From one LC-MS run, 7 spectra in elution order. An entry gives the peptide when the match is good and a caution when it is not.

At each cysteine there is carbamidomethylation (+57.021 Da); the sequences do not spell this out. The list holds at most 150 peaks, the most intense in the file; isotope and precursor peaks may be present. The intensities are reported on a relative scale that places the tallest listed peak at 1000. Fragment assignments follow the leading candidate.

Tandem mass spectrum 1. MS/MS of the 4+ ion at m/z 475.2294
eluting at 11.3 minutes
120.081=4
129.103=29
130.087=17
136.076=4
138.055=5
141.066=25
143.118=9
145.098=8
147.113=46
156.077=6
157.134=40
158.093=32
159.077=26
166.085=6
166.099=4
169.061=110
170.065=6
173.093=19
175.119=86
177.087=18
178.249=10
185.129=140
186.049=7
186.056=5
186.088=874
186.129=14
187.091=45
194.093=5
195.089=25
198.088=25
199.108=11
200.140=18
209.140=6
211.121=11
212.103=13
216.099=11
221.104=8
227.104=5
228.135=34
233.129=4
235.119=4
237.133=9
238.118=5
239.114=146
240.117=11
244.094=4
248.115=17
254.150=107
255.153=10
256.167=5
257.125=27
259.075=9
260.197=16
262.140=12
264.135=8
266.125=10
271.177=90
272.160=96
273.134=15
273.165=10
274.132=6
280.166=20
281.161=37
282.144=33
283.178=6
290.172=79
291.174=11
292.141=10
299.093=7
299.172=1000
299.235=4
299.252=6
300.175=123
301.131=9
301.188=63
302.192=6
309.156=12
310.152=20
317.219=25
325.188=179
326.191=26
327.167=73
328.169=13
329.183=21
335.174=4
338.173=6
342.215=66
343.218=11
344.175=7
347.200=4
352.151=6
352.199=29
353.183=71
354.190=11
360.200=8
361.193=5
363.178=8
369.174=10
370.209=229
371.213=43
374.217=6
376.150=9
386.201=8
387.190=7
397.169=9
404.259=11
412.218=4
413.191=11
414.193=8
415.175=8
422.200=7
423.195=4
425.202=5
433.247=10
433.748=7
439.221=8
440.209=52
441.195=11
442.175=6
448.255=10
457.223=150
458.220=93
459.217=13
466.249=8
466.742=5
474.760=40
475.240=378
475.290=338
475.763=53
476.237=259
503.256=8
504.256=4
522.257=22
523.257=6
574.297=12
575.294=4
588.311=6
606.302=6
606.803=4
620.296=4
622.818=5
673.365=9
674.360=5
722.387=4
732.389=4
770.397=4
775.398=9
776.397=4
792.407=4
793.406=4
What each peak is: y1 (147.113) | y2 (262.140) | y3 (425.202) | y4 (522.257) | y6^3 (266.125) | b2 (227.104) | b11^2 (620.296) | y1-H2O (129.103) | y1-NH3 (130.087) | a2 (199.108) | imm Y (136.076) | y4 iso1 (523.257)
Peptide: PENEGQPRPPHHPYDK (prob. 40%)

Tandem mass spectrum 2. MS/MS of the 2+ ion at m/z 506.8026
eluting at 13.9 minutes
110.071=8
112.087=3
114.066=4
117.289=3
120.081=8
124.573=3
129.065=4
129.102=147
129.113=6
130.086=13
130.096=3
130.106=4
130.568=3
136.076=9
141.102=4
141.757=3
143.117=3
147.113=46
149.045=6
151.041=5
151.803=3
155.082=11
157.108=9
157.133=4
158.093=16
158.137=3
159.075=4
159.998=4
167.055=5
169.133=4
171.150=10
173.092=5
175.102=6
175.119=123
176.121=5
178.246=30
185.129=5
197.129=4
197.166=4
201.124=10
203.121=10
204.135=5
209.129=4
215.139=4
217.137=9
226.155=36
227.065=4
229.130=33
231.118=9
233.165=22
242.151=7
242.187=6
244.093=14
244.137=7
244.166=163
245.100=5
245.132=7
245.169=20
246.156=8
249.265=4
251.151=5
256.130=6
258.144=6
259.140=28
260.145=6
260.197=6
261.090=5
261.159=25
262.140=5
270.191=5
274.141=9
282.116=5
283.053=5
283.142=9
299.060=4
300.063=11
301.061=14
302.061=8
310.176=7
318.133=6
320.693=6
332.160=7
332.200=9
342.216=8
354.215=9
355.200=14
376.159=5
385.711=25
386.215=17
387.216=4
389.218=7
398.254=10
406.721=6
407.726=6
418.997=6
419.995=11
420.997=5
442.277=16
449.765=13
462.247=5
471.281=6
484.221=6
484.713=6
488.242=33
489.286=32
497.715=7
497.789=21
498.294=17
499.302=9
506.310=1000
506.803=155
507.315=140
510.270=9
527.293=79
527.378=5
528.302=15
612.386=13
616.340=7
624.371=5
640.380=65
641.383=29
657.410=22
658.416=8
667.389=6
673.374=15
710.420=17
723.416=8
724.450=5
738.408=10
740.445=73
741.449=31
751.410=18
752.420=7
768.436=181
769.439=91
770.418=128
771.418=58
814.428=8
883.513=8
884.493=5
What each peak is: -
Peptide: no confident match

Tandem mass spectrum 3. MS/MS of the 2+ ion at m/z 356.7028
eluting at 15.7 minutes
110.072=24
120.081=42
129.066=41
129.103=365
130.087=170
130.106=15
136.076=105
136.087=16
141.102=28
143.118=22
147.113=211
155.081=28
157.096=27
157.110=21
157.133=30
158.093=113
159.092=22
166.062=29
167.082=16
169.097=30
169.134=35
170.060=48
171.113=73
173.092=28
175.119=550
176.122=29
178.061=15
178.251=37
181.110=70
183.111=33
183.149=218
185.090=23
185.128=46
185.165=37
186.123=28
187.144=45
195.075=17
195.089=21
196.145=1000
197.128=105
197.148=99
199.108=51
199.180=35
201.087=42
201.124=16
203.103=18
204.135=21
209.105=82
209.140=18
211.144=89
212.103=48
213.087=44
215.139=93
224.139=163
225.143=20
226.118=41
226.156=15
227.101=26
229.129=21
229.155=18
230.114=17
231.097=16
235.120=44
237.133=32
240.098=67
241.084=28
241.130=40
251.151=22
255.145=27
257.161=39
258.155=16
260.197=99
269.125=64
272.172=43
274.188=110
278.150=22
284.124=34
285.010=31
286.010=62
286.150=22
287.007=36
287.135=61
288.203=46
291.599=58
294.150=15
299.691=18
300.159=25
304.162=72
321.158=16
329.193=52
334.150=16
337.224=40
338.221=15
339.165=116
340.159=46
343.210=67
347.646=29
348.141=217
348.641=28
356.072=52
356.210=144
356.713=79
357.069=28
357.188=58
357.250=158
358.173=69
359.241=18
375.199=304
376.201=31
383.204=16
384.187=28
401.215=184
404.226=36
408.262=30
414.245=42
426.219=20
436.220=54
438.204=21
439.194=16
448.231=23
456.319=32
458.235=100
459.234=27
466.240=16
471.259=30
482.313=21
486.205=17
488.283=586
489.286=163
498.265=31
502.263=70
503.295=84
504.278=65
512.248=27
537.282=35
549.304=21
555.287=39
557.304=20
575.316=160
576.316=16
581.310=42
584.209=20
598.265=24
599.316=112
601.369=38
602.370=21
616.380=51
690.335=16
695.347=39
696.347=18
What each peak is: -
Peptide: unknown

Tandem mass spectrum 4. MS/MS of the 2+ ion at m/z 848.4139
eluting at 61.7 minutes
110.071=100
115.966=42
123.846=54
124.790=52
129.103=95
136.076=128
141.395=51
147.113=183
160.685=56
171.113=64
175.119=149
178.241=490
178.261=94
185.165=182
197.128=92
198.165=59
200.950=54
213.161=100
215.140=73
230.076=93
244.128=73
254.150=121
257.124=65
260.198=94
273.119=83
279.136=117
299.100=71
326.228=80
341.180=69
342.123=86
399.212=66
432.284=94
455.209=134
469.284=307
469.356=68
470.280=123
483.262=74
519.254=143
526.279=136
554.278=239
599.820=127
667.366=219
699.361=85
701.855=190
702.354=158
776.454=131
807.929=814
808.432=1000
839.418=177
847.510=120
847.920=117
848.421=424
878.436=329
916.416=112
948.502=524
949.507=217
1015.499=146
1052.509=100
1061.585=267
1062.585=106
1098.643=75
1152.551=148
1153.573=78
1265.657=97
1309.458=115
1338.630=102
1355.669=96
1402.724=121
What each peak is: -
Peptide: no reliable match

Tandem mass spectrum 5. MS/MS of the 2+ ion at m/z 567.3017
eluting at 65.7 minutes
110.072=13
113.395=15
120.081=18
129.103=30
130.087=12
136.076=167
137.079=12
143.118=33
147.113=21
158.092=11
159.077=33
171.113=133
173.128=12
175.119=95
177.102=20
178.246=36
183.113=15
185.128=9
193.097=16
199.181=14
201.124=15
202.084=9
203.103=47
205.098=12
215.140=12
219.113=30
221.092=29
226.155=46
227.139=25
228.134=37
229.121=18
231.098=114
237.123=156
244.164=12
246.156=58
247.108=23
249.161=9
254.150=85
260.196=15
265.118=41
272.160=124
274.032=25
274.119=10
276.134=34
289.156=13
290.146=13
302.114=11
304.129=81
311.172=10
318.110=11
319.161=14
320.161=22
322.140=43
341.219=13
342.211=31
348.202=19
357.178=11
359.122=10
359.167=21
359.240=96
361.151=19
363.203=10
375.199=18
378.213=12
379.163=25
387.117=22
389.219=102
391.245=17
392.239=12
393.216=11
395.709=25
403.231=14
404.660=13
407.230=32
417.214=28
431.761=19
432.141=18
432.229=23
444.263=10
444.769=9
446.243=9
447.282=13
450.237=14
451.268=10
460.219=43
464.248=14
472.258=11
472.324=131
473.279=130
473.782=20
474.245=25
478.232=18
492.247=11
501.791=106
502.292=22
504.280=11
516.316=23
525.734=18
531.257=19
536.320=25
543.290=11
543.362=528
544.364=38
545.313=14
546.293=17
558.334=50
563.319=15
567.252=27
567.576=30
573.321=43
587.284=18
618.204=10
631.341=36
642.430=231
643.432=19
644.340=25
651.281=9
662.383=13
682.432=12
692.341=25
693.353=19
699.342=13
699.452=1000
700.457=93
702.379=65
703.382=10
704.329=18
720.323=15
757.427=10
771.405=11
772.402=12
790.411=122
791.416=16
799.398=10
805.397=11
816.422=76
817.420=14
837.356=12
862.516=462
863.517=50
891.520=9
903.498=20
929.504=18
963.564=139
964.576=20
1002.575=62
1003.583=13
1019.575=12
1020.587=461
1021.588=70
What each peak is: y1 (175.119) | y2 (246.156) | y3 (375.199) | y6 (702.379) | y7 (816.422) | y8 (929.504) | b2 (205.098) | b4 (432.229) | y1-NH3 (158.092) | y7-NH3 (799.398) | a2 (177.102) | imm F (120.081) | y6 iso1 (703.382) | y7 iso1 (817.420)
Peptide: GFINEVVEAR (prob. 65%)
Apparently also in the isolation window: IGTYGVAILAR/2 at m/z 567.34, with b2 (171.113) | b3 (272.160) | y3 (359.240) | y4 (472.324) | b5 (492.247) | y5 (543.362) | y6 (642.430) | y7 (699.452) | y8 (862.516) | y9 (963.564) | y10 (1020.587)

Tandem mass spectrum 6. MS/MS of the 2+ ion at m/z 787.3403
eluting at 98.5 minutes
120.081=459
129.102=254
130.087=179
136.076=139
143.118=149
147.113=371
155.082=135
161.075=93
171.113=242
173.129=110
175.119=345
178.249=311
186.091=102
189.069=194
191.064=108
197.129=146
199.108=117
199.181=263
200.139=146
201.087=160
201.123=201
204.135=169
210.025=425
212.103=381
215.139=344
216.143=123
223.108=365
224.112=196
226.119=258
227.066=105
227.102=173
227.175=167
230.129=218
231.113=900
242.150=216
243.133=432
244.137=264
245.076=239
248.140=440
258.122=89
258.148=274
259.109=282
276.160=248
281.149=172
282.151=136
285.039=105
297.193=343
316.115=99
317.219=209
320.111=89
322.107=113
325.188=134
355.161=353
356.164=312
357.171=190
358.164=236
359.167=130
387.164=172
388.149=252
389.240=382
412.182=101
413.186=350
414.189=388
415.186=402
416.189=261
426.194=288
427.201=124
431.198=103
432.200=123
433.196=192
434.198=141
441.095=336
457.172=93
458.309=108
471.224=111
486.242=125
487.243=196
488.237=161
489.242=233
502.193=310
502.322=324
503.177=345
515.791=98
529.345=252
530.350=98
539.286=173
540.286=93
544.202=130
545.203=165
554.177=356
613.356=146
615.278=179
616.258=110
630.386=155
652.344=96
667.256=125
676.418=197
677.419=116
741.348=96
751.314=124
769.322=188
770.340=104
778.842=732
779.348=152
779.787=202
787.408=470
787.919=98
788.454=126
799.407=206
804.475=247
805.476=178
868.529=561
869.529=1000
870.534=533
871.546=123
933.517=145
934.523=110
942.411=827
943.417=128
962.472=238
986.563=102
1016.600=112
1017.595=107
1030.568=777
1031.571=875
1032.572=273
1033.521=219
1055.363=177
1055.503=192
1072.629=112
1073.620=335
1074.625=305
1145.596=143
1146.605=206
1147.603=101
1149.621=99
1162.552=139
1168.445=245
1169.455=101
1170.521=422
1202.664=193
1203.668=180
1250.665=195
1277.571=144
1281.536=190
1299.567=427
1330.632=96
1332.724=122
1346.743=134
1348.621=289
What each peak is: -
Peptide: none found

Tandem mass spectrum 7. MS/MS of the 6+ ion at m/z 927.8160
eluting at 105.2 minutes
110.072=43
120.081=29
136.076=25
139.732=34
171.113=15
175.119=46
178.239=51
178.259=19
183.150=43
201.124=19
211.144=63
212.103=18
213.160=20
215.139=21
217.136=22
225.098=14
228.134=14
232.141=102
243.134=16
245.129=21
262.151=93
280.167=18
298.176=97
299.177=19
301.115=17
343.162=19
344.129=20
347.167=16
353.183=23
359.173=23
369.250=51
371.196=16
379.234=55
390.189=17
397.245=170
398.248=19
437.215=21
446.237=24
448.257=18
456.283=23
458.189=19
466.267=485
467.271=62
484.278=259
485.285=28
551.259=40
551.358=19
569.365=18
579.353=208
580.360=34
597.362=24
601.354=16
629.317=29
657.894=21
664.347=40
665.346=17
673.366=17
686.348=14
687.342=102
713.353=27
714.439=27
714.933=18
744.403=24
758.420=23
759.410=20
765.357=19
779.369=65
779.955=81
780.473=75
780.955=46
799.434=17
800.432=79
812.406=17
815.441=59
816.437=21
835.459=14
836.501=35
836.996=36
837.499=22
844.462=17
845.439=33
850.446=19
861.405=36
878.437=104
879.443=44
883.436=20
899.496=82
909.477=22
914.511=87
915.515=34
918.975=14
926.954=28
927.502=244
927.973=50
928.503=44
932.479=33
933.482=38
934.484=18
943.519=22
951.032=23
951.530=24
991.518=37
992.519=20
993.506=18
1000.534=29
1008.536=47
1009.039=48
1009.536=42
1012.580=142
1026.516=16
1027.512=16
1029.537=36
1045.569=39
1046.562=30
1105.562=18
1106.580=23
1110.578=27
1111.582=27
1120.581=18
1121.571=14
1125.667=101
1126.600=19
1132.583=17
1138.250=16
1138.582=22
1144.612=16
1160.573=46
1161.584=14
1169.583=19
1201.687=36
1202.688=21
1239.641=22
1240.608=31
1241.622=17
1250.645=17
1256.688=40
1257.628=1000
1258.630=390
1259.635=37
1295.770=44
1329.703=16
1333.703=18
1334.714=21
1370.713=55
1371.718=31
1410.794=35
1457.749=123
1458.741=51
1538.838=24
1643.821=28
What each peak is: -
Peptide: not identified

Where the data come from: Species of origin: Moorella thermoacetica ATCC 39073. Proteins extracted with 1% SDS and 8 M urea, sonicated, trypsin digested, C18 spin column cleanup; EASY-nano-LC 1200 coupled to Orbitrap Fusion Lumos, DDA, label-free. Sample conditions: strain: ATCC 39073. The protein sample was treated with trypsin for digestion. MS instrument: Orbitrap Fusion Lumos | fragmentation: HCD.